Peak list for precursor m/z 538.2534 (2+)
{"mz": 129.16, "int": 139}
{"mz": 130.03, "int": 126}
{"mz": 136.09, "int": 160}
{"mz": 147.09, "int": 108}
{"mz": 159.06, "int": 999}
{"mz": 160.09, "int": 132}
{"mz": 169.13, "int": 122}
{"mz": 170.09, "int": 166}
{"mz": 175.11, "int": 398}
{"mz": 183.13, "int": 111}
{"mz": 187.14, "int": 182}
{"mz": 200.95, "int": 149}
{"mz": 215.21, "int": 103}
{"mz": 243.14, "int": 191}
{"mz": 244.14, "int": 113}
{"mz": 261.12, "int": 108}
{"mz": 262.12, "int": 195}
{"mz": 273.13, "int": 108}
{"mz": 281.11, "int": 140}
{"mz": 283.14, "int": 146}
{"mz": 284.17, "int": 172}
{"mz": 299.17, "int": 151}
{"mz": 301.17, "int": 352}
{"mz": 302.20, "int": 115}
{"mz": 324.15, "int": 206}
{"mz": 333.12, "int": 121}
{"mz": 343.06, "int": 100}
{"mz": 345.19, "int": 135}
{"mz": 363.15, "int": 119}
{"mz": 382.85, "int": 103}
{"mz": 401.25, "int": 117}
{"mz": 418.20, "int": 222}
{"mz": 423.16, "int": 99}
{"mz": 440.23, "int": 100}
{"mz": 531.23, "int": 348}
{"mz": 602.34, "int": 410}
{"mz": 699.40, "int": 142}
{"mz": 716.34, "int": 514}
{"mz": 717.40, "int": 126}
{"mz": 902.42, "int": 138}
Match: [Acetyl]-MWNALQDR
Reliability: very high
Modifications: acetylation on the N-terminus
Elemental formula: C46H70N14O14S
Theoretical neutral mass: 1074.4917 Da
Mass error: +0.5 ppm
Explained intensity: 42%
Backbone bonds with an ion: 6 of 7
From protein: Glutamate carboxypeptidase 2 (Folh1, O35409)
Organism: Mus musculus
Precursor neutral mass: 1074.492 Da
Labelled peaks: imm. W at 159.06 | y1 at 175.11 | y2-NH3 at 273.13 | y3 at 418.20 | y4 at 531.23 | y5 at 602.34 | y6 at 716.34 | y6 iso1 at 717.40 | y7 at 902.42

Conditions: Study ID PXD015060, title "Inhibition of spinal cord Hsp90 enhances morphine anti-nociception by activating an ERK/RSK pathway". The sample under study is from Mus musculus. Sample details: material: spinal cord lysate; extract: SDS-PAGE gel slice, in-gel trypsin digest. The peptides were measured on Orbitrap Fusion Lumos. Fragment masses are of low resolution, good to about 0.5 m/z.